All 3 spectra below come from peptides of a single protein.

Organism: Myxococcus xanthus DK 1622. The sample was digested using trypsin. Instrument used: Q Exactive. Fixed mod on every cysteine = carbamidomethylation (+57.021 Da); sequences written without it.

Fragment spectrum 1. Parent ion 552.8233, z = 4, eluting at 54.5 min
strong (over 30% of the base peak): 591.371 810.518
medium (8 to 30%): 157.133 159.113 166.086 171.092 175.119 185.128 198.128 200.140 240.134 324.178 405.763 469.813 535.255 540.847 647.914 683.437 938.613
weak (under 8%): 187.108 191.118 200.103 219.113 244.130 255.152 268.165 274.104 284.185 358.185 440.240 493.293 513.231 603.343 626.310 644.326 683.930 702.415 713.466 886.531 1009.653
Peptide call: IASVSDAAQALTAAKPGAALLLR (99%)
Marked peaks: y8 at 810.518, y12++ at 591.371, int. AK at 200.140, a2 at 157.133, b2 at 185.128, int. SV-CO at 159.113, y14++ at 683.437, y9++ at 469.813, y8++ at 405.763, y13++ at 647.914, y1 at 175.119, y9 at 938.613, y11++ at 540.847, int. SDA at 274.104, y10 at 1009.653, int. SV at 187.108, b7-H2O at 626.310, int. AQ at 200.103, y7 at 713.466, int. TAA at 244.130, b7 at 644.326

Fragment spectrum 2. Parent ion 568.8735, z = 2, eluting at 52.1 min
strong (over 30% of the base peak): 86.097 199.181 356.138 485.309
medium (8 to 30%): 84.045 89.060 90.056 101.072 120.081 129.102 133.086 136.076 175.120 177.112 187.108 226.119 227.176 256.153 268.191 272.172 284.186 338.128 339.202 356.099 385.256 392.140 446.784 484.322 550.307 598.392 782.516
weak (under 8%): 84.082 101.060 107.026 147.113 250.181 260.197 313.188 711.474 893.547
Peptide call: LIQALLPQLK (99%)
Marked peaks: imm L/I at 86.097, y4 at 485.309, a2 at 199.181, imm Q at 101.072, y7 at 782.516, b2 at 227.176, y5 at 598.392, imm Q-NH3 at 84.045, y1-H2O at 129.102, int. LPQ at 339.202, int. IQA at 313.188, y6 at 711.474, y8-NH3 at 893.547, y1 at 147.113, imm K-NH3 at 84.082, y2 at 260.197

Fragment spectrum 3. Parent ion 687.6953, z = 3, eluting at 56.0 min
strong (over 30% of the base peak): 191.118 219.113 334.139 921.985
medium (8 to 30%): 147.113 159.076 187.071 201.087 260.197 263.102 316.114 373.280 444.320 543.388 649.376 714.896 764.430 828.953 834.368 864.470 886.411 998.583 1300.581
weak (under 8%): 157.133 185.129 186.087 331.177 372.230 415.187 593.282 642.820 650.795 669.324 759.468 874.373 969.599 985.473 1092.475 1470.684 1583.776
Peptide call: AFDAEVMGRDPLTDVALLK (99%)
Marked peaks: a2 at 191.118, y17++ at 921.985, b3 at 334.139, b2 at 219.113, y14++ at 764.430, y1 at 147.113, y2 at 260.197, y16++ at 864.470, y13++ at 714.896, int. FD at 263.102, y15++ at 828.953, y3 at 373.280, y5 at 543.388, int. DAE at 316.114, y12++ at 649.376, int. DA at 187.071, y4 at 444.320, int. DA-CO at 159.076, int. AE at 201.087, y9 at 969.599, y7 at 759.468, b10 at 1092.475, int. AL-CO at 157.133, int. AL at 185.129

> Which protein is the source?
Protease DO family protein (MXAN_0934, Q1DDS8).

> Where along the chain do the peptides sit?
AFDAEVMGRDPLTDVALLK (163-181), LIQALLPQLK (284-293), IASVSDAAQALTAAKPGAALLLR (459-481).

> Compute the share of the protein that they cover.
Of 500 residues, they cover 52 (10%).